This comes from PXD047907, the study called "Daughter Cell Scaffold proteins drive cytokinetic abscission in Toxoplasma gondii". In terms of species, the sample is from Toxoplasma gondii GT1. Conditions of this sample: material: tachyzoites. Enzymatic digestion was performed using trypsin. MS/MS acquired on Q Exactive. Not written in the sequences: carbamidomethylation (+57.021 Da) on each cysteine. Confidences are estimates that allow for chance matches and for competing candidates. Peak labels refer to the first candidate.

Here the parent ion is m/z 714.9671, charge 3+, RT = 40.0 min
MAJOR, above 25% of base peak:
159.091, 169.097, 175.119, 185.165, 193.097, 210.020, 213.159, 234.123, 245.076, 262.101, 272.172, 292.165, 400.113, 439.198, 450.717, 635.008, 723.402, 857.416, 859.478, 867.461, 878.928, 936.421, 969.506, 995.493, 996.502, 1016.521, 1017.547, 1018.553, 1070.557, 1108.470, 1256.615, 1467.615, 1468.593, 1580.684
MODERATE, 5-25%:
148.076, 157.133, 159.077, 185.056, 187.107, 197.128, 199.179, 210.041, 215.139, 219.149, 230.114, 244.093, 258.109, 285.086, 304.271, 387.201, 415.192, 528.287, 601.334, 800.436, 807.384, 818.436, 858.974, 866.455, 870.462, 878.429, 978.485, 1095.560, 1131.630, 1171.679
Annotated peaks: 159.091: imm W | 199.179: a2 | 244.093: y2-H2O | 245.076: y2-NH3 | 262.101: y2 | 807.384: b7 | 936.421: b8 | 1108.470: b10 | 1467.615: b13 | 1580.684: b14
Top candidate: LLHEGPCEGDTEEIWDDQ
Conf.: 90%
Also possible: none
Mods: only the fixed ones
Monoisotopic mass: 2141.8848 Da
Explained intensity: 20%
Bond coverage: 6 of 17
Protein match: Protease inhibitor PI2 (TGGT1_208450, A0A125YJP6)
Taxon: Toxoplasma gondii
Precursor neutral mass: 2141.879 Da